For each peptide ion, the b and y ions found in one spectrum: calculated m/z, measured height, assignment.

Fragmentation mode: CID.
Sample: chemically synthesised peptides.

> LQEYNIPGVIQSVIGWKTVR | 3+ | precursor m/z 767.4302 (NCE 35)
242.150 : 1988 = b(2)
252.169 : 42 = y(4)++
274.187 : 54 = y(2)
371.193 : 1349 = b(3)
373.719 : 111 = y(6)++
375.235 : 445 = y(3)
430.261 : 124 = y(7)++
479.795 : 95 = y(8)++
503.330 : 988 = y(4)
523.311 : 258 = y(9)++
534.256 : 793 = b(4)
587.341 : 400 = y(10)++
643.883 : 1033 = y(11)++
648.299 : 861 = b(5)
689.409 : 1097 = y(5)
693.417 : 502 = y(12)++
721.928 : 1394 = y(13)++
746.431 : 3125 = y(6)
761.383 : 230 = b(6)
770.454 : 916 = y(14)++
826.996 : 2531 = y(15)++
858.436 : 140 = b(7)
859.515 : 2297 = y(7)
884.017 : 9999 = y(16)++
915.457 : 262 = b(8)
958.583 : 840 = y(8)
963.528 : 140 = b(17)++
1014.525 : 456 = b(9)
1045.615 : 2448 = y(9)
1063.586 : 191 = b(19)++
1094.100 : 110 = y(19)++
1127.609 : 99 = b(10)
1173.674 : 1256 = y(10)
1255.668 : 48 = b(11)
1286.758 : 365 = y(11)
1385.826 : 22 = y(12)
1442.848 : 60 = y(13)
1539.901 : 320 = y(14)

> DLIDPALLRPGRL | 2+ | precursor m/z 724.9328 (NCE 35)
229.118 : 32 = b(2)
288.203 : 4 = y(2)
342.202 : 22 = b(3)
345.224 : 4 = y(3)
356.235 : 21 = y(6)++
412.777 : 28 = y(7)++
442.277 : 228 = y(4)
448.295 : 6 = y(8)++
457.229 : 14 = b(4)
496.822 : 9999 = y(9)++
504.298 : 2 = b(9)++
554.282 : 86 = b(5)
554.335 : 86 = y(10)++
581.335 : 95 = b(11)++
598.378 : 37 = y(5)
610.877 : 219 = y(11)++
625.319 : 20 = b(6)
659.385 : 206 = b(12)++
667.419 : 1394 = y(12)++
711.462 : 31 = y(6)
738.403 : 24 = b(7)
824.547 : 11 = y(7)
851.487 : 26 = b(8)
895.584 : 7 = y(8)
992.636 : 42 = y(9)
1007.588 : 98 = b(9)
1104.641 : 2 = b(10)
1107.663 : 18 = y(10)
1161.663 : 8 = b(11)
1220.747 : 13 = y(11)
1317.764 : 2 = b(12)

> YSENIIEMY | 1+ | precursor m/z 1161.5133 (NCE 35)
380.145 : 184 = b(3)
442.164 : 171 = y(3)
494.188 : 987 = b(4)
555.248 : 429 = y(4)
607.272 : 2580 = b(5)
668.332 : 2190 = y(5)
720.356 : 3713 = b(6)
782.375 : 741 = y(6)
849.399 : 5331 = b(7)
911.418 : 140 = y(7)
980.439 : 9999 = b(8)
998.450 : 146 = y(8)

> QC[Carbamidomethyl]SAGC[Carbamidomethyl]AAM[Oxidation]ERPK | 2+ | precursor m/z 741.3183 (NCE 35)
244.166 : 1354 = y(2)
289.096 : 2832 = b(2)
374.195 : 77 = y(6)++
376.129 : 421 = b(3)
400.267 : 5873 = y(3)
447.166 : 2005 = b(4)
489.728 : 1174 = y(8)++
504.187 : 2339 = b(5)
518.239 : 2578 = y(9)++
529.309 : 2522 = y(4)
553.758 : 2406 = y(10)++
597.274 : 4855 = y(11)++
619.739 : 1510 = b(11)++
664.218 : 2549 = b(6)
668.266 : 6318 = b(12)++
676.345 : 5566 = y(5)
677.289 : 9999 = y(12)++
735.255 : 1949 = b(7)
747.382 : 4343 = y(6)
806.292 : 882 = b(8)
818.419 : 6030 = y(7)
953.327 : 427 = b(9)
978.450 : 2712 = y(8)
1035.471 : 6874 = y(9)
1082.370 : 2149 = b(10)
1106.508 : 3464 = y(10)
1193.540 : 7304 = y(11)
1238.471 : 4836 = b(11)
1335.524 : 747 = b(12)
1353.571 : 391 = y(12)

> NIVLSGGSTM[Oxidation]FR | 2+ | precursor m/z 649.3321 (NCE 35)
228.134 : 2254 = b(2)
322.187 : 2430 = y(2)
327.203 : 6210 = b(3)
357.666 : 94 = y(6)++
386.176 : 40 = y(7)++
429.692 : 169 = y(8)++
440.287 : 3105 = b(4)
469.223 : 1225 = y(3)
486.234 : 173 = y(9)++
527.319 : 3579 = b(5)
535.769 : 3017 = y(10)++
570.270 : 1677 = y(4)
584.340 : 1019 = b(6)
592.311 : 237 = y(11)++
641.362 : 680 = b(7)
657.302 : 1202 = y(5)
714.324 : 3276 = y(6)
728.394 : 901 = b(8)
771.345 : 7182 = y(7)
829.441 : 368 = b(9)
858.377 : 9999 = y(8)
971.461 : 8437 = y(9)
976.477 : 1839 = b(10)
1070.530 : 5351 = y(10)
1123.545 : 630 = b(11)
1183.614 : 13 = y(11)

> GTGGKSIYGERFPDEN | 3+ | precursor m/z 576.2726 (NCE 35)
201.111 : 13 = b(5)++
262.103 : 120 = y(2)
273.119 : 5 = b(4)
301.169 : 9 = b(7)++
377.130 : 110 = y(3)
382.701 : 148 = b(8)++
389.180 : 27 = y(6)++
401.214 : 36 = b(5)
411.211 : 69 = b(9)++
453.701 : 61 = y(7)++
474.183 : 1237 = y(4)
475.733 : 147 = b(10)++
482.212 : 414 = y(8)++
488.246 : 15 = b(6)
553.783 : 1608 = b(11)++
563.744 : 121 = y(9)++
601.330 : 242 = b(7)
620.286 : 13 = y(10)++
621.251 : 779 = y(5)
627.317 : 2561 = b(12)++
663.802 : 22 = y(11)++
675.844 : 348 = b(13)++
727.849 : 31 = y(12)++
733.357 : 1008 = b(14)++
756.360 : 139 = y(13)++
764.394 : 251 = b(8)
777.353 : 572 = y(6)
784.871 : 1279 = y(14)++
797.878 : 9999 = b(15)++
821.415 : 52 = b(9)
835.394 : 10 = y(15)++
906.395 : 74 = y(7)
950.458 : 26 = b(10)
963.417 : 226 = y(8)
1126.480 : 14 = y(9)
1253.627 : 2 = b(12)
1326.596 : 1 = y(11)

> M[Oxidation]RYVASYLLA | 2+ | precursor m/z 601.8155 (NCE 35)
203.139 : 352 = y(2)
304.144 : 32 = b(2)
316.223 : 107 = y(3)
319.160 : 2 = b(5)++
444.208 : 416 = b(7)++
467.207 : 30 = b(3)
479.286 : 150 = y(4)
500.750 : 5263 = b(8)++
528.298 : 3 = y(9)++
557.292 : 9999 = b(9)++
566.276 : 260 = b(4)
566.318 : 260 = y(5)
637.313 : 238 = b(5)
637.356 : 238 = y(6)
724.345 : 227 = b(6)
736.424 : 16 = y(7)
887.408 : 662 = b(7)
899.487 : 14 = y(8)
1000.492 : 2256 = b(8)
1055.588 : 1 = y(9)
1113.576 : 9 = b(9)

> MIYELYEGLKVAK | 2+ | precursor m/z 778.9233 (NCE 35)
218.150 : 67 = y(2)
245.132 : 579 = b(2)
317.218 : 784 = y(3)
408.195 : 594 = b(3)
445.313 : 972 = y(4)
510.808 : 354 = y(9)++
537.238 : 1866 = b(4)
558.397 : 715 = y(5)
575.329 : 247 = y(10)++
615.419 : 3554 = y(6)
650.322 : 1282 = b(5)
656.861 : 9999 = y(11)++
670.352 : 62 = b(11)++
705.870 : 206 = b(12)++
713.403 : 1186 = y(12)++
744.461 : 3154 = y(7)
813.385 : 775 = b(6)
907.525 : 7670 = y(8)
942.428 : 789 = b(7)
999.449 : 740 = b(8)
1020.609 : 4213 = y(9)
1112.533 : 1666 = b(9)
1149.651 : 2502 = y(10)
1240.628 : 298 = b(10)
1312.715 : 3300 = y(11)
1339.697 : 1553 = b(11)
1410.734 : 1245 = b(12)
1425.799 : 168 = y(12)

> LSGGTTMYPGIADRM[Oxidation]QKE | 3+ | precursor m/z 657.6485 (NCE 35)
201.123 : 340 = b(2)
258.145 : 32 = b(3)
276.128 : 60 = y(4)++
276.155 : 60 = y(2)
315.166 : 65 = b(4)
354.179 : 172 = y(5)++
404.214 : 50 = y(3)
416.214 : 187 = b(5)
447.211 : 28 = y(7)++
517.262 : 130 = b(6)
532.264 : 86 = y(9)++
551.249 : 59 = y(4)
580.790 : 444 = y(10)++
662.322 : 155 = y(11)++
707.350 : 113 = y(5)
727.842 : 2153 = y(12)++
778.366 : 3344 = y(13)++
811.365 : 147 = b(8)
822.377 : 114 = y(6)
828.890 : 1528 = y(14)++
848.395 : 598 = b(16)++
857.400 : 1191 = y(15)++
885.911 : 9999 = y(16)++
893.415 : 90 = y(7)
908.418 : 53 = b(9)
912.443 : 574 = b(17)++
929.427 : 3759 = y(17)++
965.440 : 17 = b(10)
1006.499 : 5 = y(8)
1063.520 : 17 = y(9)
1078.524 : 16 = b(11)
1149.561 : 5 = b(12)
1160.573 : 67 = y(10)
1264.588 : 39 = b(13)
1323.636 : 3 = y(11)

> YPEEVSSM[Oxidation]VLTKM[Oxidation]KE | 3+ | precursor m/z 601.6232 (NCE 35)
212.099 : 64 = y(3)++
261.123 : 992 = b(2)
276.147 : 454 = y(4)++
276.155 : 454 = y(2)
326.670 : 155 = y(5)++
383.212 : 521 = y(6)++
390.166 : 487 = b(3)
423.191 : 494 = y(3)
506.264 : 684 = y(8)++
519.209 : 1340 = b(4)
549.780 : 979 = y(9)++
551.286 : 1157 = y(4)
593.296 : 2949 = y(10)++
618.277 : 887 = b(5)
642.831 : 3078 = y(11)++
652.333 : 1985 = y(5)
690.839 : 161 = b(12)++
705.309 : 385 = b(6)
707.352 : 3706 = y(12)++
764.357 : 820 = b(13)++
765.417 : 1267 = y(6)
771.873 : 9999 = y(13)++
792.341 : 202 = b(7)
820.400 : 6767 = y(14)++
828.405 : 2910 = b(14)++
864.486 : 402 = y(7)
939.376 : 1015 = b(8)
1011.521 : 19 = y(8)
1038.445 : 960 = b(9)
1098.553 : 58 = y(9)
1151.529 : 149 = b(10)
1185.585 : 69 = y(10)
1252.577 : 80 = b(11)
1380.672 : 72 = b(12)